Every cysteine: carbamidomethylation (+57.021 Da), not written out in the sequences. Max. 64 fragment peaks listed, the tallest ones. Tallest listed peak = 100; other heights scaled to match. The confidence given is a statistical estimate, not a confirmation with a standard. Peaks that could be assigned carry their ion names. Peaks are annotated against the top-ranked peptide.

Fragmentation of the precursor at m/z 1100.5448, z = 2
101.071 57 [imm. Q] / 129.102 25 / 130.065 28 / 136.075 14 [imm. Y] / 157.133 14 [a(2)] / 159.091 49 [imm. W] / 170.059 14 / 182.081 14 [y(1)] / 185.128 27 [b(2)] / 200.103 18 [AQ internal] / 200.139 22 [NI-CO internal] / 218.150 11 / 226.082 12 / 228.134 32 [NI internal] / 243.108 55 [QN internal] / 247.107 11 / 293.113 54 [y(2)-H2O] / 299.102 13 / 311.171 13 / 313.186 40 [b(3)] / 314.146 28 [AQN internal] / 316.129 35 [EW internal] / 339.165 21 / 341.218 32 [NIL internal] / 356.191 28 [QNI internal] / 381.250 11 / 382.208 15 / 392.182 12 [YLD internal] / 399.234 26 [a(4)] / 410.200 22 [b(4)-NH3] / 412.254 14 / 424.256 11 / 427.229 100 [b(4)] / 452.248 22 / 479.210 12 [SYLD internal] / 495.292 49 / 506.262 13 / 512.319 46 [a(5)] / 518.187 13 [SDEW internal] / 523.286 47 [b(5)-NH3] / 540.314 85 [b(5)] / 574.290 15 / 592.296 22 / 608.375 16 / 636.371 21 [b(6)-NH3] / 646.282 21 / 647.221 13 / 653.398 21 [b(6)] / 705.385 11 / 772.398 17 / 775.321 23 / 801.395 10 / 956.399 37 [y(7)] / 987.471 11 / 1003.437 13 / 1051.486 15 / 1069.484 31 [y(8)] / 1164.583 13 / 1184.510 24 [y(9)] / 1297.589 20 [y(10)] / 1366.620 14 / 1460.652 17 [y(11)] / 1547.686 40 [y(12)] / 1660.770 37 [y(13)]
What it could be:
#1 LAQNILSYLDLKSDEWEY	secure
Modified residues: none
Theoretical neutral mass: 2199.0736 Da
Precursor error: +0.7 ppm
Matched intensity: 69%
From protein: BAG family molecular chaperone regulator 5 (BAG5, Q9UL15)
Residues: 430-447
Taxon: Homo sapiens
Precursor neutral mass: 2199.075 Da
Stretches of unproven order: L1-A2, K12-E17

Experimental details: Species sampled: Homo sapiens. Conditions of this sample: material: ejaculated spermatozoa. Fragmentation was carried out by HCD.